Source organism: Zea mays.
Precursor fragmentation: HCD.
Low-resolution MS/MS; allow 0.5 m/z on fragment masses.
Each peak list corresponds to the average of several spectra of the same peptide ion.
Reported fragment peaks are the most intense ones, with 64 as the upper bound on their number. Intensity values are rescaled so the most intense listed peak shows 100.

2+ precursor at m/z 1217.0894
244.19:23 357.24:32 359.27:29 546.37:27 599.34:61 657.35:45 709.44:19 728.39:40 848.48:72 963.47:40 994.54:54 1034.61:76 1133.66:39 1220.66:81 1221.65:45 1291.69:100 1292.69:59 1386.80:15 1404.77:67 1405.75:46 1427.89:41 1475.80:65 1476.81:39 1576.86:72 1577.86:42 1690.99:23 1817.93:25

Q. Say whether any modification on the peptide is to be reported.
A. The answer is no.

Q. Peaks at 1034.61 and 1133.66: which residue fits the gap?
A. Observed 99.05, residue mass 99.07, matched to valine (V).

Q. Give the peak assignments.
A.
mz,ion
546.37,y4
848.48,y7
963.47,y8
1034.61,y9
1133.66,y10
1220.66,y11
1291.69,y12
1404.77,y13
1475.80,y14
1576.86,y15
1817.93,y18
359.27,b3
657.35,y5-NH3
1386.80,y13-H2O
599.34,b5-NH3
1221.65,y11 isotope
1292.69,y12 isotope
1405.75,y13 isotope
1476.81,y14 isotope
1577.86,y15 isotope

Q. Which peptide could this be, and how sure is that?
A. QMVQEGALTALASVADSSQDHFK
Match confidence: almost certain
Other contenders: none

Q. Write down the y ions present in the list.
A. y4, y7, y8, y9, y10, y11, y12, y13, y14, y15 and y18.

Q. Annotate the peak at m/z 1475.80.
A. m/z 1475.80 is y14: the last 14 residues (ALASVADSSQDHFK), charge 1+.

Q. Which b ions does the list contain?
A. b3.

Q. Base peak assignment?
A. m/z 1291.69 is due to y12, that is, the last 12 residues (ASVADSSQDHFK), charge 1+.